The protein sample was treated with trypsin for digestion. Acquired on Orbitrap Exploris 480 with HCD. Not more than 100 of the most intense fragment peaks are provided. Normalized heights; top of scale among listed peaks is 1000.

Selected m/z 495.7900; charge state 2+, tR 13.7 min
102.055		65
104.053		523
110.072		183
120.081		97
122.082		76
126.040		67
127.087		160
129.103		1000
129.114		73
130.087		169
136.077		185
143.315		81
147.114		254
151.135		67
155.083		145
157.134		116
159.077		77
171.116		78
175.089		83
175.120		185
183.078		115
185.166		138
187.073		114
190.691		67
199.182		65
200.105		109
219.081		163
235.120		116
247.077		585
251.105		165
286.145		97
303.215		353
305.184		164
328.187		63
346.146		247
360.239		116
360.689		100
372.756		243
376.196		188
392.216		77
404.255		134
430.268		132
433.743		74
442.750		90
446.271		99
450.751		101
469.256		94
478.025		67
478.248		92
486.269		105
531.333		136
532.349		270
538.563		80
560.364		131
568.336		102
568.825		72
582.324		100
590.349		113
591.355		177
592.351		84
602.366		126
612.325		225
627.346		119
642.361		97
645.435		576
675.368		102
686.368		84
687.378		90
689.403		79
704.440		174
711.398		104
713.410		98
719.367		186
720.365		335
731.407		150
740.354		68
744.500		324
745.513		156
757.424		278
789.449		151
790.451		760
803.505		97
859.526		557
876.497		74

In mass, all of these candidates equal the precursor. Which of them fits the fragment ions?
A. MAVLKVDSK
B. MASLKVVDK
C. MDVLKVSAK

Option C, MDVLKVSAK.

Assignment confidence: firm, 99%
Fragment matches: 104.053 -> immonium M | 129.103 -> y1-H2O | 130.087 -> y1-NH3 | 147.114 -> y1 | 219.081 -> a2 | 247.077 -> b2 | 305.184 -> y3 | 328.187 -> internal DVL | 346.146 -> b3 | 372.756 -> y7++ | 404.255 -> y4 | 430.268 -> y8++ | 532.349 -> y5 | 645.435 -> y6 | 744.500 -> y7 | 859.526 -> y8